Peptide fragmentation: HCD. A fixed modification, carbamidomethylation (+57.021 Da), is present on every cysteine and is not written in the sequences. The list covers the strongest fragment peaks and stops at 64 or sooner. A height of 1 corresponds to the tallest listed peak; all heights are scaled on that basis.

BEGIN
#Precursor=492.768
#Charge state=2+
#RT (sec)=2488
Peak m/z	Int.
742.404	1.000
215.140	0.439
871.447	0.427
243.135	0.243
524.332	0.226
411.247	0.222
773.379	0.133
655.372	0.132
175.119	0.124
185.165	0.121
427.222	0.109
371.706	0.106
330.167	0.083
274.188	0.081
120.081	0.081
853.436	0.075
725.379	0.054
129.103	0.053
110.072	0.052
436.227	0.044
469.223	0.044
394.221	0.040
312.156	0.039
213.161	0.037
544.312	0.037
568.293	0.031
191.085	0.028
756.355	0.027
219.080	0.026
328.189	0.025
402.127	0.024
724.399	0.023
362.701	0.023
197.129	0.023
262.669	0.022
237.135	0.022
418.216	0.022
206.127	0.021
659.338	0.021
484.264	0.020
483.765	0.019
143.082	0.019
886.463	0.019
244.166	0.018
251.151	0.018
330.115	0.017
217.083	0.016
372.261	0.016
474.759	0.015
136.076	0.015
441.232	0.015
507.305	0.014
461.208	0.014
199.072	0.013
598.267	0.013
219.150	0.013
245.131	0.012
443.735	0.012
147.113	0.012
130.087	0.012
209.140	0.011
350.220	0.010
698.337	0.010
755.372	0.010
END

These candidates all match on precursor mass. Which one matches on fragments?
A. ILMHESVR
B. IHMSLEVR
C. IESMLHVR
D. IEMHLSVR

C: IESMLHVR.

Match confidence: near certain, 99%
Marked peaks: 742.404 y6 | 215.140 a2 | 871.447 y7 | 243.135 b2 | 524.332 y4 | 411.247 y3 | 655.372 y5 | 175.119 y1 | 427.222 y7-H2O²⁺ | 371.706 y6²⁺ | 330.167 b3 | 274.188 y2 | 853.436 y7-H2O | 725.379 y6-NH3 | 110.072 immonium H | 436.227 y7²⁺ | 469.223 internal SMLH | 394.221 y3-NH3 | 312.156 b3-H2O | 191.085 internal SM-CO | 219.080 internal SM | 328.189 y5²⁺ | 724.399 y6-H2O | 362.701 y6-H2O²⁺ | 262.669 y4²⁺ | 237.135 internal HV | 484.264 prec-H2O²⁺ iso1 | 483.765 prec-H2O²⁺ | 251.151 internal LH | 217.083 internal ES | 507.305 y4-NH3 | 461.208 b4 | 199.072 internal ES-H2O | 245.131 internal ML | 209.140 internal HV-CO | 350.220 internal LHV